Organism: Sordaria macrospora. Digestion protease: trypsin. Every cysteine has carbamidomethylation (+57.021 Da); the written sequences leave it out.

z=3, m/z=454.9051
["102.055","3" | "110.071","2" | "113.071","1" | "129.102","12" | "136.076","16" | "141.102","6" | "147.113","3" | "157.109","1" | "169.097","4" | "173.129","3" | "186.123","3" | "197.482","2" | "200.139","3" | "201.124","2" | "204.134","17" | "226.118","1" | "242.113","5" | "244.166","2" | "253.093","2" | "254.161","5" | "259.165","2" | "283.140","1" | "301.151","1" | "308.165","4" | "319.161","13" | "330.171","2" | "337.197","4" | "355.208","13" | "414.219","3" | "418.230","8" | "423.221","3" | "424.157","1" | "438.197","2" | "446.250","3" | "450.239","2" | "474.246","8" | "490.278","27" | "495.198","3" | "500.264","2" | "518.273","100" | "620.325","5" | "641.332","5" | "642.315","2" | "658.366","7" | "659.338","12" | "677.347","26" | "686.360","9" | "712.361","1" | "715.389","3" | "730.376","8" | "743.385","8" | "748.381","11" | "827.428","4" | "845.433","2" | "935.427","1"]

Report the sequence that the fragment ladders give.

The uncharged mass of the precursor at m/z 454.9051 (3+) is 1361.693 Da.

Starting from water plus a proton (19.018), the y series reads from the C-terminus:
y1 147.113: +128.095 = K
y2 204.134: +57.021 = G
y3 319.161: +115.027 = D
y4 418.230: +99.069 = V
y6 620.325: +202.095 = a gap, perhaps A + M, or T + T
y7 677.347: +57.022 = G
y8 748.381: +71.034 = A
y9 845.433: +97.052 = P
From the last y ion to the intact peptide (MH+): 517.27 = a stretch that the mass alone does not identify

b-ion series, N-terminus onward, starting at 1.007 (a proton):
b2 254.161: +253.154 = a gap, perhaps P + R
b3 355.208: +101.047 = T
b4 518.273: +163.065 = Y
b6 686.360: +168.087 = a gap, perhaps A + P
b7 743.385: +57.025 = G

Putting the steps together: <gap 253.154>TYPAG<gap 202.095>VDGK. This is not a full sequence.

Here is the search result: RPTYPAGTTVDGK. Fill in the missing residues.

- RP: calculated 253.154, observed 253.154
- TT: calculated 202.095, observed 202.095
Total: 1361.694 Da calculated, 1361.693 Da from the precursor.

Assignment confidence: 99%
Marked peaks: 147.113: y1 | 204.134: y2 | 319.161: y3 | 418.230: y4 | 620.325: y6 | 677.347: y7 | 748.381: y8 | 845.433: y9 | 423.221: y9^2 | 254.161: b2 | 355.208: b3 | 518.273: b4 | 308.165: b5^2 | 686.360: b6 | 743.385: b7 | 129.102: y1-H2O | 186.123: y2-H2O | 301.151: y3-H2O | 659.338: y7-H2O | 330.171: y7-H2O^2 | 730.376: y8-H2O | 827.428: y9-H2O | 414.219: y9-H2O^2 | 337.197: b3-H2O | 500.264: b4-H2O | 490.278: a4 | 658.366: a6 | 715.389: a7 | 141.102: internal PA-CO | 169.097: internal PA | 173.129: internal TV-CO | 201.124: internal TV | 226.118: internal PAG | 136.076: imm. Y